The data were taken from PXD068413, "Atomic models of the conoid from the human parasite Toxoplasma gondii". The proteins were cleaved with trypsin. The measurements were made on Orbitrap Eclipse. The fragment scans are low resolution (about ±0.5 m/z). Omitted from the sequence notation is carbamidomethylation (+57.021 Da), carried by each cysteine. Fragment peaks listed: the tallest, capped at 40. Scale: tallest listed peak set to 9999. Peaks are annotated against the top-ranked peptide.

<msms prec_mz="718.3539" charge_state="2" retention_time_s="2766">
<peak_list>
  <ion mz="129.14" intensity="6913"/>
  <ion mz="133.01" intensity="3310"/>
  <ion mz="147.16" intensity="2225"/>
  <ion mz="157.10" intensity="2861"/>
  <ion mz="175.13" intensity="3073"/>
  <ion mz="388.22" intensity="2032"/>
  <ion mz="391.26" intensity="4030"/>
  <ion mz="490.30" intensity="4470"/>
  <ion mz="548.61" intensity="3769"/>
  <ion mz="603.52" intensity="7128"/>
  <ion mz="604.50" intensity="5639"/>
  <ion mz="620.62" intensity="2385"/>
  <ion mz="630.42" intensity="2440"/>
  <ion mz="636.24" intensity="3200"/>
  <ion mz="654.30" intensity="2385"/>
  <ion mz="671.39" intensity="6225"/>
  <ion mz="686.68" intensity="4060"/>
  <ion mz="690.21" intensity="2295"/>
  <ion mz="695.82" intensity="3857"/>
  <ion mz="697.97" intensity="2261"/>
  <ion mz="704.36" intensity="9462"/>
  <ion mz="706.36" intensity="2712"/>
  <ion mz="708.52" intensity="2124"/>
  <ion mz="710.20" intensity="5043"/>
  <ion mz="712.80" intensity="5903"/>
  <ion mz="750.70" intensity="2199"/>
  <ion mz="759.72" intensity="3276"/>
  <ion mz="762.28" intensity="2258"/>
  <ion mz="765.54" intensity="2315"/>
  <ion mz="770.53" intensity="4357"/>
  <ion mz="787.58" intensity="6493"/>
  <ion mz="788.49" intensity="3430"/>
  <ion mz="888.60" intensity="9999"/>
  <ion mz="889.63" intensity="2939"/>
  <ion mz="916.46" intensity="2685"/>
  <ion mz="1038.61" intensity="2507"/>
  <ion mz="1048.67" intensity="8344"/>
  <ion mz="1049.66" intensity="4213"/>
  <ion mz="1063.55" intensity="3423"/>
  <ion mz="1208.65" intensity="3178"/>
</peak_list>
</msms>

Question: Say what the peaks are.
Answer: 175.13 = y1; 391.26 = y3; 490.30 = y4; 603.52 = y5; 787.58 = y7; 888.60 = y8; 1048.67 = y9; 1208.65 = y10; 157.10 = b2; 388.22 = b4; 129.14 = a2; 788.49 = y7 13C; 889.63 = y8 13C; 1049.66 = y9 13C

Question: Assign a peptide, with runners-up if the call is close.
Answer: VGACCTAILVTDR
Certainty: firm, 99%

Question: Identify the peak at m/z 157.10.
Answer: The ion observed at m/z 157.10 is b2. It represents the first 2 residues (VG), charge 1+.

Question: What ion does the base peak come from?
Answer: The ion y8 gives the peak at m/z 888.60; it corresponds to the last 8 residues (TAILVTDR), charge 1+.